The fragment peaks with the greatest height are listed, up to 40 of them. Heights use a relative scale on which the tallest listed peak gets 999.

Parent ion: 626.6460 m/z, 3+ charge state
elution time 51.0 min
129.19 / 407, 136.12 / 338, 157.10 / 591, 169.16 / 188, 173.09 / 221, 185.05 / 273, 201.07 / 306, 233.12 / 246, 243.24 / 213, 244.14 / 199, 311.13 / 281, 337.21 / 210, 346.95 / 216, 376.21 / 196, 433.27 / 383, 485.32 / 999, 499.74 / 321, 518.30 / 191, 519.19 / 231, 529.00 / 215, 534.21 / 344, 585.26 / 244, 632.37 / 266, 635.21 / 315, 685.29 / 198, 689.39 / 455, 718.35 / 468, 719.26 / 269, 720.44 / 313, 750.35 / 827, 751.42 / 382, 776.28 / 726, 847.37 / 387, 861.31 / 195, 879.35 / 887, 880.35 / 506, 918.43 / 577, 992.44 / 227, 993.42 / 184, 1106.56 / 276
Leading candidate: ALGNYGPVNIEDTTGSAAK - near certain
Monoisotopic mass: 1876.9167 Da; Mass error: -0.3 ppm; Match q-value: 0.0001
Annotated peaks: 136.12: Y immonium, 157.10: a2, 185.05: b2, 201.07: y2-NH3, 337.21: b7^2, 376.21: y4, 433.27: y5, 519.19: b5, 534.21: y6, 635.21: y7, 750.35: y8, 751.42: y8 13C, 847.37: y17^2, 861.31: y9-H2O, 879.35: y9, 880.35: y9 13C, 992.44: y10, 1106.56: y11

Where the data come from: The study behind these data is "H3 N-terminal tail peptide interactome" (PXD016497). Sample: Xenopus laevis. The digesting enzyme was trypsin. Which instrument and fragmentation? Orbitrap Fusion and HCD. Low-resolution MS/MS; allow 0.5 m/z on fragment masses.